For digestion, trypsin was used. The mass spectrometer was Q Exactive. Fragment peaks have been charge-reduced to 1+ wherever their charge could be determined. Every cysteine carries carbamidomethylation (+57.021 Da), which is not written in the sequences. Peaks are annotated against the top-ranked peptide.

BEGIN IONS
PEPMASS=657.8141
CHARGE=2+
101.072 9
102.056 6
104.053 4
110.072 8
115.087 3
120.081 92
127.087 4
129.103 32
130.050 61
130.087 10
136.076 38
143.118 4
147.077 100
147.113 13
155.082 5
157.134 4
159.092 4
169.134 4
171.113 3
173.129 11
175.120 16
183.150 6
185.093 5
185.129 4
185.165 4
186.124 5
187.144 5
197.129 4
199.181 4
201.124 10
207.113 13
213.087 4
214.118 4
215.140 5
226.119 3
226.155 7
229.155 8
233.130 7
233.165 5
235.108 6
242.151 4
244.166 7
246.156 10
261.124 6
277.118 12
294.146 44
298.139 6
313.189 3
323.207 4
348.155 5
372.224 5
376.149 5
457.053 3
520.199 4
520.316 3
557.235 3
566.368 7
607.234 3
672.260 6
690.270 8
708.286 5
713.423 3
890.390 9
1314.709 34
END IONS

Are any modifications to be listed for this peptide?
Modifications to report: none.

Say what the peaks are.
- 101.072: immonium Q
- 120.081: immonium F
- 130.050: y1-NH3
- 136.076: immonium Y
- 147.077: y1
- 173.129: int IS-CO
- 185.093: a2
- 187.144: int TI-CO
- 197.129: int TI-H2O
- 201.124: int IS
- 213.087: b2
- 215.140: int TI
- 233.130: int PY-CO
- 261.124: int PY
- 277.118: y2-NH3
- 294.146: y2
- 348.155: a3
- 376.149: b3
- 520.199: b5
- 607.234: b6
- 690.270: b7-H2O
- 708.286: b7
- 890.390: b9-H2O

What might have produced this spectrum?
DPYSGSTISLFQ, 99%

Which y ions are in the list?
y1 and y2.

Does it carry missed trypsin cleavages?
Missed sites: 0.

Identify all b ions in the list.
b2, b3, b5, b6 and b7.

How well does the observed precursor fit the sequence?
Referenced to the computed m/z of 657.8142, the error is -0.2 ppm.